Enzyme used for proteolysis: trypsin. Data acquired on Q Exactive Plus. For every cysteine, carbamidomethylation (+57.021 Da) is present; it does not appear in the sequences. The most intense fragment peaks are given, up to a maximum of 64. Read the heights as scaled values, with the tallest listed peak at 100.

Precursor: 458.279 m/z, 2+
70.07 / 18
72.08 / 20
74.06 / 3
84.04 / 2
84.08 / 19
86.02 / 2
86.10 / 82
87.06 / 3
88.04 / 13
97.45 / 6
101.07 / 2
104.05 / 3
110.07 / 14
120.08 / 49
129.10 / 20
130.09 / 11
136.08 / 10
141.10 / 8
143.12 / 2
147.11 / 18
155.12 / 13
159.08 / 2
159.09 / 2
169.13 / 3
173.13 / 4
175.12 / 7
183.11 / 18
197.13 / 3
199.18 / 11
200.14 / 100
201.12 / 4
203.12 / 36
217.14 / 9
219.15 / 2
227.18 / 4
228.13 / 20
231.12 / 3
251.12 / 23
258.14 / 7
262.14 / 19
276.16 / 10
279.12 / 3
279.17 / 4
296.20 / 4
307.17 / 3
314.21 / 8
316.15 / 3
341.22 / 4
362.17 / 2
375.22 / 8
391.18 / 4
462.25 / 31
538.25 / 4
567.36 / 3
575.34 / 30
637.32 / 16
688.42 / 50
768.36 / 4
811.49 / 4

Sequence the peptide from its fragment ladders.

The precursor appears at m/z 458.279 with charge 2+; its neutral mass is 914.543 Da.

The y series is read from the C-terminus and starts from water plus a proton (19.018):
y1 147.11: +128.09 = K
y2 262.14: +115.03 = D
y3 375.22: +113.08 = L/I
y4 462.25: +87.03 = S
y5 575.34: +113.09 = L/I
y6 688.42: +113.08 = L/I
Remaining mass between the last y ion and MH+: 227.13 = a gap that could be A + R, or L/I + N, or Q + V

The b-ion series, read from the N-terminus, with a start of 1.007 (one proton):
b2 228.13: +227.12 = a gap that could be A + R, or L/I + N, or Q + V
b3 341.22: +113.09 = L/I

What the steps support is (227.12 Da)LLSLDK; they leave the rest open. Read L as L or I.

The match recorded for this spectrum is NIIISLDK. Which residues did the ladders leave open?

227.12 = NI (calculated 227.127)
Whole peptide: calculated 914.544 Da, measured 914.543.

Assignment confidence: 0.99
Fragment matches:
y1 147.11
y2 262.14
y3 375.22
y4 462.25
y5 575.34
y6 688.42
b2 228.13
b3 341.22
y1-H2O 129.10
y1-NH3 130.09
y5-H2O 2+ 279.17
a1 87.06
a2 200.14
IS-CO internal 173.13
IS-H2O internal 183.11
II-CO internal 199.18
IS internal 201.12
II internal 227.18
IIS-H2O internal 296.20
IIS internal 314.21
SLD internal 316.15
K-NH3 immonium 84.08
L/I immonium 86.10
D immonium 88.04